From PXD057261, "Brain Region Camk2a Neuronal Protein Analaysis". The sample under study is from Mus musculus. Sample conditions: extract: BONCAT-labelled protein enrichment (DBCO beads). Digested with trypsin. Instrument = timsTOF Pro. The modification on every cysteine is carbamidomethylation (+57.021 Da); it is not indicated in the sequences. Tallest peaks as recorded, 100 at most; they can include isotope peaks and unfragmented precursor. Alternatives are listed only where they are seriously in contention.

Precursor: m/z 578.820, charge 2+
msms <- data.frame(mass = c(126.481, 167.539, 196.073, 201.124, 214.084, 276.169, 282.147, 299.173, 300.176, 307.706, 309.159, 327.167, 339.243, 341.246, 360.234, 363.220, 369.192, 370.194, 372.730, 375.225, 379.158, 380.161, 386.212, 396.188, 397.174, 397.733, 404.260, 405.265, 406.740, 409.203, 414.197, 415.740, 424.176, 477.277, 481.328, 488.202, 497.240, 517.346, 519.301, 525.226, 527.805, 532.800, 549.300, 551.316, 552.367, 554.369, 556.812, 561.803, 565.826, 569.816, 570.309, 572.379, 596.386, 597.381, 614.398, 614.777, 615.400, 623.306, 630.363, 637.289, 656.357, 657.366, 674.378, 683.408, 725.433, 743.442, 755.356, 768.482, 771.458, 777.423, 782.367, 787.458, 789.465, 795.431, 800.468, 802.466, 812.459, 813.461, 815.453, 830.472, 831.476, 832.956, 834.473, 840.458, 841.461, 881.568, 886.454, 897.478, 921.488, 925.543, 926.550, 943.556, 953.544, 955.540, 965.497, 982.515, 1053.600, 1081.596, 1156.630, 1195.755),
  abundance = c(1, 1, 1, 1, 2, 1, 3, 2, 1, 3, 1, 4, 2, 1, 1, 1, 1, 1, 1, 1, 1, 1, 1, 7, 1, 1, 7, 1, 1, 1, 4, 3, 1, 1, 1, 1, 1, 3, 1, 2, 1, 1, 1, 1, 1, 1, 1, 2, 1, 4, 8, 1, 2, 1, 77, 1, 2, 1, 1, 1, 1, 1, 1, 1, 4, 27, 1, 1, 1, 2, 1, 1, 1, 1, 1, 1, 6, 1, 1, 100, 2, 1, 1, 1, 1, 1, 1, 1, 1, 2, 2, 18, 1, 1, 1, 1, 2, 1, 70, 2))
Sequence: (+27.99)-GQISEPLKTR
Posterior probability: 0.85
Lower-ranked matches: none of these, 0.15
Modified residues: formylation on the N-terminus | Formula: C49H85N15O17 | Calculated monoisotopic mass: 1155.6248 Da | Backbone bonds with an ion: 8 of 9 | Organism: Mus musculus | Neutral mass: 1155.625 Da | Residues the ladder does not order: G1-Q2
Peaks accounted for:
ion	m/z
b_2-H2O	196.073
internal-IS	201.124
b_2	214.084
y_2	276.169
a_3	299.173
a_3 iso1	300.176
y_5^2	307.706
b_3-H2O	309.159
b_3	327.167
y_6-H2O^2	363.220
b_4-H2O	396.188
b_4-NH3	397.174
y_3	404.260
y_3 iso1	405.265
y_7-H2O^2	406.740
b_4	414.197
y_7^2	415.740
y_4	517.346
b_5-H2O	525.226
y_9-NH3^2	527.805
precursor-H2O^2	569.816
precursor-NH3^2	570.309
y_5-H2O	596.386
y_5	614.398
y_5 iso1	615.400
y_6-H2O	725.433
y_6	743.442
y_7-H2O	812.459
y_7-H2O iso1	813.461
y_7	830.472
y_7 iso1	831.476
y_8-H2O	925.543
y_8-H2O iso1	926.550
y_8	943.556
b_9-NH3	965.497
b_9	982.515
y_9-H2O	1053.600
precursor	1156.630